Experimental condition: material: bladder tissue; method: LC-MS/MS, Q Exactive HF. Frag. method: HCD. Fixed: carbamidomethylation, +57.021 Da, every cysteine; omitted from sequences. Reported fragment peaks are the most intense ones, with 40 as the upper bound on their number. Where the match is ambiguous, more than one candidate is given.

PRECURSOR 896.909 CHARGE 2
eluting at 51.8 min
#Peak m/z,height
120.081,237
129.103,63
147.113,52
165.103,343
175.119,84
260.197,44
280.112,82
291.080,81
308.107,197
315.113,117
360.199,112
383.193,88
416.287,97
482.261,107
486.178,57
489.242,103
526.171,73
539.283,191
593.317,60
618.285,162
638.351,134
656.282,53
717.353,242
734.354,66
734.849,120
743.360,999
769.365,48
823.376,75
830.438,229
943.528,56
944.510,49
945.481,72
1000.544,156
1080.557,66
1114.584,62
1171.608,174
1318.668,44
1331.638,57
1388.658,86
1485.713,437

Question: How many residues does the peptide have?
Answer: The peptide is 16 residues long.

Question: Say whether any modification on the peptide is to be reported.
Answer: Nope.

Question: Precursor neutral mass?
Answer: Neutral mass: 1791.803 Da; formula: (m/z − 1.00728) × 2.

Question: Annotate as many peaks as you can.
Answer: Imm-F = 120.081, y1 = 175.119, a2 = 280.112, b2 = 308.107, int. CPG = 315.113, y3 = 360.199, int. PGCGN = 486.178, y4 = 489.242, y5 = 618.285, y6 = 717.353, y14-H2O^2 = 734.354, y14-NH3^2 = 734.849, y14^2 = 743.360, y15^2 = 823.376, y7 = 830.438, y8 = 943.528, y9 = 1000.544, y10 = 1114.584, y11 = 1171.608, y12 = 1331.638, y13 = 1388.658, y14 = 1485.713

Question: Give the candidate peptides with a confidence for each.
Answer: FCPGCGNGLIVEEGQR
Confidence in the match: confident, 99%
Runners-up: nothing close

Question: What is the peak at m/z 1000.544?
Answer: The peak at m/z 1000.544 is y9: the last 9 residues (GLIVEEGQR), charge 1+.